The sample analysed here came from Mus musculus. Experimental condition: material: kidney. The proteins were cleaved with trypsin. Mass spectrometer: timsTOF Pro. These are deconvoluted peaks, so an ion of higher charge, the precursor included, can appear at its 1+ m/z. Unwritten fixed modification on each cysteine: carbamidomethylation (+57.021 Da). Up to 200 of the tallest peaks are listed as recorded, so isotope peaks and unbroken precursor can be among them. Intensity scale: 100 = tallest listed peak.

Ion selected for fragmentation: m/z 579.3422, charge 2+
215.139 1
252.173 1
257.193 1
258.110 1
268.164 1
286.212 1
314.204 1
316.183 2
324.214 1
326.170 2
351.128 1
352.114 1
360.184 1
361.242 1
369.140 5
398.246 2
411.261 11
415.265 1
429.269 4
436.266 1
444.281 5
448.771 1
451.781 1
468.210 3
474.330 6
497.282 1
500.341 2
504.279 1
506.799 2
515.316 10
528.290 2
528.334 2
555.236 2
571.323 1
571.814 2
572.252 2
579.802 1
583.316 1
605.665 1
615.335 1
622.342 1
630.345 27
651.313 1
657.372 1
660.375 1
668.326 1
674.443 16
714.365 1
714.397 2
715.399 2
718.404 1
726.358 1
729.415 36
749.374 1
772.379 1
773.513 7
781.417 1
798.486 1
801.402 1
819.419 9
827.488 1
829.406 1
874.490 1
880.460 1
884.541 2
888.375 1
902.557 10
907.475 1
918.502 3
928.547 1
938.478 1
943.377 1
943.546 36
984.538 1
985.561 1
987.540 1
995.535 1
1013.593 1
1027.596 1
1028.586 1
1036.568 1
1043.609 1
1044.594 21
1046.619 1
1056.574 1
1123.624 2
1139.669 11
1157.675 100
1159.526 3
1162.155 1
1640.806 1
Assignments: 1157.675 = precursor, 943.546 = y(8), 729.415 = y(7), 630.345 = y(6), 1044.594 = y(9), 411.261 = b(3)-H2O, 515.316 = y(5), 444.281 = y(4), 429.269 = b(3), 528.334 = b(4), 500.341 = a(4), 714.397 = b(6), 314.204 = internal K[hydroxyisobutyryl]V, 497.282 = b(9)-H2O(2+), 215.139 = b(2), 286.212 = internal K[hydroxyisobutyryl]V-CO
Hits:
1. ITK[hydroxyisobutyryl]VDAPSLK	90%
Modifications: hydroxyisobutyrylation on K3
Chemical formula: C52H92N12O17
Precursor mass error: -0.4 ppm
Share of listed intensity explained: 65%
Backbone bonds with an ion: 6 of 9
From protein: Decorin (Dcn, P28654)
Location: 228-237